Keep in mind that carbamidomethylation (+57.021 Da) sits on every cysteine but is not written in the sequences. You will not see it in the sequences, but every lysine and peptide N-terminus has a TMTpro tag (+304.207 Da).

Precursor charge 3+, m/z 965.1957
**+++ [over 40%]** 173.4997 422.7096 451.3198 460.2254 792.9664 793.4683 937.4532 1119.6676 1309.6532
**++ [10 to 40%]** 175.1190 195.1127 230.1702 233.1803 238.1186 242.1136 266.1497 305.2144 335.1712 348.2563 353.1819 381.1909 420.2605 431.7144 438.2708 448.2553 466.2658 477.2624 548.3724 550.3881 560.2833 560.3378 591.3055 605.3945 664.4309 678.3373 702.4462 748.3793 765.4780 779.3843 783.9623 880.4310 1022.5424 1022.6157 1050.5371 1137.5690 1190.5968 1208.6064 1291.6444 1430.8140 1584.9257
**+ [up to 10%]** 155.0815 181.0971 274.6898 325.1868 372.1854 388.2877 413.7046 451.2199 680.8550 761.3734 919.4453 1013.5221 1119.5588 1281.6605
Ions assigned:
- 451.32: y1
- 1119.67: y8
- 793.47: y13²⁺ iso1
- 792.97: y13²⁺
- 937.45: b8
- 1309.65: b12
- 477.26: b2
- 765.48: y4
- 353.18: PPAS internal
- 560.34: y8²⁺
- 1050.54: b9
- 466.27: PPASL internal
- 266.15: PPA internal
- 664.43: y3
- 305.21: intact tag
- 550.39: y2
- 1208.61: b11
- 678.34: b5
- 1137.57: b10
- 1291.64: b12-H2O
- 1584.93: y13
- 779.38: b6
- 242.11: PGS internal
- 880.43: b7
- 1190.60: b11-H2O
- 1022.54: a9
- 195.11: PP internal
- 783.96: y13-H2O²⁺
- 1022.62: y7
- 591.31: b4
- 1119.56: b10-H2O
- 1281.66: a12
- 761.37: b6-H2O
- 919.45: b8-H2O
- 155.08: PG internal
Top hit: GDGGSTTGLSATPPASLPGSLTNVK (0.99)
Mods: only the fixed ones
Formula: C112[13C]14H211N29[15N]4O43
Calculated monoisotopic mass: 2892.5690 Da
Explained intensity: 63%
Bonds covered: 16 of 24
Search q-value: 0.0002
Protein match: non-specific serine/threonine protein kinase (Braf, A0A8I6AFV6)
Organism: Rattus norvegicus
Precursor neutral mass: 2892.565 Da
Order taken from the database: G1-D2, P13-L17, G19-L21

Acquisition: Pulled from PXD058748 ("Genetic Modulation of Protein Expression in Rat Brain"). Organism of origin: Rattus norvegicus. The sample: material: whole brain. Proteins were proteolysed with trypsin. Instrument: Orbitrap Fusion, HCD.